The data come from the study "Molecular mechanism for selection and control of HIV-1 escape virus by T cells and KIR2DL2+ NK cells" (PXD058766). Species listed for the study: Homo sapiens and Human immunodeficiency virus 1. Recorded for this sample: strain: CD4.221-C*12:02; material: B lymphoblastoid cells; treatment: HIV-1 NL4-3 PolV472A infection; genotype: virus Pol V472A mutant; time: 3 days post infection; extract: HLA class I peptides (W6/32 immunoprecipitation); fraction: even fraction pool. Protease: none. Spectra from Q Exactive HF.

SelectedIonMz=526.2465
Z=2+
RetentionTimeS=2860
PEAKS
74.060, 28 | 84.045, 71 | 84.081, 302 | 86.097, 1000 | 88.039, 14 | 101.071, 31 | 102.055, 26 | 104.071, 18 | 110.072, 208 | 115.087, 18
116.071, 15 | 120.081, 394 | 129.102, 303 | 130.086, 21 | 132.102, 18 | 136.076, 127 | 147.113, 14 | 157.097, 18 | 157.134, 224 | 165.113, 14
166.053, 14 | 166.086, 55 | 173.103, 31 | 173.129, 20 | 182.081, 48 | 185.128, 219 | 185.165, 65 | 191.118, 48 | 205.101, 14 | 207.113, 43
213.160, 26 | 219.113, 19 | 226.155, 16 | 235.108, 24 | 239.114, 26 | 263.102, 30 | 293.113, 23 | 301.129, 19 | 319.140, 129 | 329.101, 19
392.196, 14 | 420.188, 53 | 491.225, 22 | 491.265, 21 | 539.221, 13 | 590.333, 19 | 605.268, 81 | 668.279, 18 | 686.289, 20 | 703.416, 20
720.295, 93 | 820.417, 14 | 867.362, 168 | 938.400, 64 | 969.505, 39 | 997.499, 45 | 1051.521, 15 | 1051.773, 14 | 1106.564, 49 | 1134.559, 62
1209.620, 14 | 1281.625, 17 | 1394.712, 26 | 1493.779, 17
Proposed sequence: IAFDNATHY, 99%
Cleavages seen: 8 of 8 | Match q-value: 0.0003 | From protein: HMG domain-containing protein 3 (HMGXB3, Q12766) | Location: 1220-1228 | Organism: Homo sapiens | Precursor neutral mass: 1050.478 Da
Fragment assignments: [(74.06, "imm T"), (86.10, "imm L/I"), (88.04, "imm D"), (110.07, "imm H"), (120.08, "imm F"), (136.08, "imm Y"), (157.13, "a_2"), (182.08, "y_1"), (185.13, "b_2"), (191.12, "int. AF-CO"), (219.11, "int. AF"), (235.11, "int. FD-CO"), (239.11, "int. TH"), (263.10, "int. FD"), (301.13, "y_2-H2O"), (319.14, "y_2"), (420.19, "y_3"), (491.23, "y_4"), (605.27, "y_5"), (720.30, "y_6"), (867.36, "y_7"), (938.40, "y_8")]